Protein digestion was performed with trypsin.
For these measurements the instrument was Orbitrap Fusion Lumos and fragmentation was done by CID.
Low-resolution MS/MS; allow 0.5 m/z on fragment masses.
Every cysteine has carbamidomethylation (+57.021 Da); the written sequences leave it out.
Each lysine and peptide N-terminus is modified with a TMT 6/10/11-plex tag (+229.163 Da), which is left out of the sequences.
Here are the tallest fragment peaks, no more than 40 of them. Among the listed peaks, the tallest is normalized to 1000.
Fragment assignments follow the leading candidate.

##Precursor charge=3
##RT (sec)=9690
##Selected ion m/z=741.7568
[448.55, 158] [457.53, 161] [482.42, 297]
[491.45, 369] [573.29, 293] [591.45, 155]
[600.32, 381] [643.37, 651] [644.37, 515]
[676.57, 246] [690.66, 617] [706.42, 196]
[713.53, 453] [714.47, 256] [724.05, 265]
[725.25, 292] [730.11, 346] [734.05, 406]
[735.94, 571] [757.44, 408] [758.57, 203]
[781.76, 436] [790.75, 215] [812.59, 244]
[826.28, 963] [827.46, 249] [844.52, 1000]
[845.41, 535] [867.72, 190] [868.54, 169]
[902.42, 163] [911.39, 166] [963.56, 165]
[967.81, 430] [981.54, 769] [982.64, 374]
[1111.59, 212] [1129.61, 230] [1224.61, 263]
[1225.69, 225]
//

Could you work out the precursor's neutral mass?
Taking the proton mass 1.00728 off the m/z and then multiplying by 3 gives 2222.249 Da.

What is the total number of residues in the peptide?
19 residues.

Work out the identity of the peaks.
482.42 is y(9)-H2O²⁺, 491.45 is y(9)²⁺, 573.29 is y(5), 591.45 is y(11)²⁺, 600.32 is b(4), 644.37 is y(6), 690.66 is b(11)²⁺, 713.53 is b(5), 714.47 is b(5)+i, 734.05 is b(12)²⁺, 735.94 is parent-H2O³⁺, 757.44 is y(7), 758.57 is y(7)+i, 790.75 is b(13)²⁺, 812.59 is y(15)²⁺, 826.28 is b(14)²⁺, 844.52 is y(8), 845.41 is y(8)+i, 867.72 is b(15)-H2O²⁺, 963.56 is y(9)-H2O, 981.54 is y(9), 982.64 is y(9)+i, 1111.59 is b(9)-H2O, 1129.61 is b(9)

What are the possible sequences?
ALADILSESLHSLATSLPR
How sure: very strong, 99%

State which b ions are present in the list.
b4, b5, b9, b11, b12, b13 and b14.

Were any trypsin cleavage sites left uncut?
It has none.

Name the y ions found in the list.
y5, y6, y7, y8, y9, y11 and y15.